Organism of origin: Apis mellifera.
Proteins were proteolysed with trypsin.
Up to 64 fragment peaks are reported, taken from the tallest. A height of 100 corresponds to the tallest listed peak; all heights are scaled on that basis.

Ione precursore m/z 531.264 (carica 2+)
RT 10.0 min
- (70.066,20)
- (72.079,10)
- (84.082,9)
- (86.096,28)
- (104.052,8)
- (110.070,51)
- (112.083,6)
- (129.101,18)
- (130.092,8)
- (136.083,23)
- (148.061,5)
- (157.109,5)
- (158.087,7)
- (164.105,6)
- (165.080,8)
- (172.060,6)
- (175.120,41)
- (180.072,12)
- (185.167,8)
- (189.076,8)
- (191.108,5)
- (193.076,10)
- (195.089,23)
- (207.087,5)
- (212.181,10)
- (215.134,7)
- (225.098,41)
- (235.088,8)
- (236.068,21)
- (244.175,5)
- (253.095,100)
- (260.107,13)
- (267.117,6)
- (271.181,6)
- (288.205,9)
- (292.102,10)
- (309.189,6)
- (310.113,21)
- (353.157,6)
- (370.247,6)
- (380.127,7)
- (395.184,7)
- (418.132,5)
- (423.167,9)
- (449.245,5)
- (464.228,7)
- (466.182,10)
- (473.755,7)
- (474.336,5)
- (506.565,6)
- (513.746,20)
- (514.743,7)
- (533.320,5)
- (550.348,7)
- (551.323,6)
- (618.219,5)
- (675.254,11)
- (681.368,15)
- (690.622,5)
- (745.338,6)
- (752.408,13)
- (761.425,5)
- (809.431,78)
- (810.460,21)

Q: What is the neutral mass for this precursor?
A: The value is 1060.513 Da, the product of (m/z − 1.00728) and 2.

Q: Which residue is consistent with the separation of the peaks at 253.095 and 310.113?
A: Between the peaks lies a gap of 57.018, matching glycine (G), for which the residue mass is 57.021.

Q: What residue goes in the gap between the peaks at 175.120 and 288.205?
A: That is a gap of 113.085, so it matches leucine or isoleucine (L/I) (residue mass 113.084).

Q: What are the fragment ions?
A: 253.095 = b2, 809.431 = y7, 110.070 = imm. H, 225.098 = a2, 175.120 = y1, 86.096 = imm. L/I, 195.089 = int(HG), 310.113 = b3, 681.368 = y5, 260.107 = int(GAM), 752.408 = y6, 675.254 = b6, 292.102 = b3-H2O, 72.079 = imm. V, 288.205 = y2, 423.167 = int(GAMY), 104.052 = imm. M, 235.088 = b2-H2O, 473.755 = y8++, 550.348 = y4, 158.087 = y1-NH3, 370.247 = y3-NH3, 271.181 = y2-NH3, 533.320 = y4-NH3, 157.109 = y1-H2O

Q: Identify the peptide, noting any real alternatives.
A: DHGAMYVLR
Assignment confidence: 99%
Competing matches: none close